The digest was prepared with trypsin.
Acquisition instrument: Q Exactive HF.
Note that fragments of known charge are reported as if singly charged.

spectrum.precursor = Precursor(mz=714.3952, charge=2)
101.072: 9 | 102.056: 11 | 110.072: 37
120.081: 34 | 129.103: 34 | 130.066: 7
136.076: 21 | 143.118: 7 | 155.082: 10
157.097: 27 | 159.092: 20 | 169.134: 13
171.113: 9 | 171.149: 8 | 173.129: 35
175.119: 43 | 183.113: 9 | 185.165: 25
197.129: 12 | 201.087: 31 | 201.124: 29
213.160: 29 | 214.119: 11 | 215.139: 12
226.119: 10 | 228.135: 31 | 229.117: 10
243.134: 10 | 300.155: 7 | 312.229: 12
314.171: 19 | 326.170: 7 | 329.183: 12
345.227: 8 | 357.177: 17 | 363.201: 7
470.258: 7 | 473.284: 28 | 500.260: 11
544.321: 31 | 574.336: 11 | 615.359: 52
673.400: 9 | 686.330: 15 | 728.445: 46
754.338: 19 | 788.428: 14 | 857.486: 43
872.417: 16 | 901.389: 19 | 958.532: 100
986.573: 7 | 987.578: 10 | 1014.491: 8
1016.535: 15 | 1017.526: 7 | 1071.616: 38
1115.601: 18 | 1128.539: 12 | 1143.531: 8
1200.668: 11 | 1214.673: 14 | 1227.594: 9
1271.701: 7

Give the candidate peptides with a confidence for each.
GVAELTELAAGAGLR
Chance of being right: 99%
Close rivals: none

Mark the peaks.
102.056 (imm. E) | 129.103 (a2+) | 143.118 (int(VA-CO)) | 157.097 (b2+) | 171.113 (int(VA)) | 175.119 (y1+) | 197.129 (int(LT-H2O)) | 201.087 (int(AE)) | 215.139 (int(LT)) | 228.135 (b3+) | 243.134 (int(EL)) | 300.155 (int(VAE)) | 314.171 (int(AEL)) | 329.183 (a4+) | 345.227 (y3+) | 357.177 (b4+) | 470.258 (b5+) | 473.284 (y5+) | 544.321 (y6+) | 615.359 (y7+) | 728.445 (y8+) | 857.486 (y9+) | 958.532 (y10+) | 1071.616 (y11+) | 1200.668 (y12+) | 1271.701 (y13+)